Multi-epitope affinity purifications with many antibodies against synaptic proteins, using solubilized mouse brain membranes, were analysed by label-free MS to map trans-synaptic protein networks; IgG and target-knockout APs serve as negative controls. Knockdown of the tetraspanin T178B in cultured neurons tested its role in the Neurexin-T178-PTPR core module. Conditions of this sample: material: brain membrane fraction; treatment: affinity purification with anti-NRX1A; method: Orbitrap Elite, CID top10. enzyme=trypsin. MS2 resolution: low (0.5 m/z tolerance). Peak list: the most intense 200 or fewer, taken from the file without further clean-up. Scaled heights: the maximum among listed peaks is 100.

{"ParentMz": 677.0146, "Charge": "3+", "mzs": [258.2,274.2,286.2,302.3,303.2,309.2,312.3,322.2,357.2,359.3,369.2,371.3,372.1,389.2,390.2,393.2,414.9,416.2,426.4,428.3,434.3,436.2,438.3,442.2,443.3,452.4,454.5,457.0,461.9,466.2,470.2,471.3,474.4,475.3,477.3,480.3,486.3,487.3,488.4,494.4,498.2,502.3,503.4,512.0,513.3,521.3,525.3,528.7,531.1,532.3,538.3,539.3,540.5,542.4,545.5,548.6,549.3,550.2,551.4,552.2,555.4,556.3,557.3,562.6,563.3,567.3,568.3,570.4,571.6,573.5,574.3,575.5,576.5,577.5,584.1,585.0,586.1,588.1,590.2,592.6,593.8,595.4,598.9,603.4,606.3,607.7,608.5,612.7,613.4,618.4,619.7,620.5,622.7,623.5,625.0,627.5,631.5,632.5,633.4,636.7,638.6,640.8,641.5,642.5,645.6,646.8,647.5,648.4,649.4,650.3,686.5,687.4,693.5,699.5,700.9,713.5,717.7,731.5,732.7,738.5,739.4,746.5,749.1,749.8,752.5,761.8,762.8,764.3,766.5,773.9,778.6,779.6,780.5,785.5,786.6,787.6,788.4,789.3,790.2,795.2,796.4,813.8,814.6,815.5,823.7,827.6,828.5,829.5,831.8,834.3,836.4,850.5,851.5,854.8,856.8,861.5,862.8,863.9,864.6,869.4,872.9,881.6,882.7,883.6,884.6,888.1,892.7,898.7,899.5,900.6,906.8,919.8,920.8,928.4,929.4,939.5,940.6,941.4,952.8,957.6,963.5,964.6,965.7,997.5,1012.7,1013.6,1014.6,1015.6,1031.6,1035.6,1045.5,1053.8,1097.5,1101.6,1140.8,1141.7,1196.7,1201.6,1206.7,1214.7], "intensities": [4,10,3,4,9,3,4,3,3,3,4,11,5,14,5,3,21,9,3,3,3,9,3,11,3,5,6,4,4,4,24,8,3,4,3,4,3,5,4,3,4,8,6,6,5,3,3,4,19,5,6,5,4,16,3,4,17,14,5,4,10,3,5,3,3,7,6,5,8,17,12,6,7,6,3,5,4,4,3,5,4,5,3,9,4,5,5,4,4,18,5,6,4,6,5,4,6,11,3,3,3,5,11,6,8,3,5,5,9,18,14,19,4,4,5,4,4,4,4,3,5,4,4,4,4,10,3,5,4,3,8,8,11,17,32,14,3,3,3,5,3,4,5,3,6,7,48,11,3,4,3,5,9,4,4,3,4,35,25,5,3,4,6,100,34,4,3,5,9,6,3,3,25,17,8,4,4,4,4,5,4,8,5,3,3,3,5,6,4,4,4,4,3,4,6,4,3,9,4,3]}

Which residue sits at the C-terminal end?
It is arginine (R).

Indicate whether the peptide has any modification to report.
Yes, acetylation on the N-terminus and oxidation on M1.

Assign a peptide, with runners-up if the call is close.
(ac)-M(ox)LPSSIQISGEPLSGAEVR - 0.99

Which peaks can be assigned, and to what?
274.2: y2 +VR; 618.4: y6; 828.5: y8 +PL; 414.9: y8^2; 957.6: y9 +E; 1214.7: y12 +ISG; 863.9: y17^2; 920.8: y18^2 +L; 303.2: b2 +(ac)-M(ox)L; 487.3: b4 +PS; 687.4: b6 +SI; 1015.6: b9 +QIS; 1201.6: b11 +GE; 650.3: b12^2 +P; 542.4: y11-H2O^2; 928.4: b8 or b18^2; 829.5: y8 M+1

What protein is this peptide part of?
Leucine-rich repeat-containing protein 73 (Lrrc73, Q587K4, Rattus norvegicus), residues 1 to 19 (other genes whose proteins hold it: 1).

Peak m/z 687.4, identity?
At m/z 687.4: b6, corresponding to the first 6 residues (MLPSSI), charge 1+.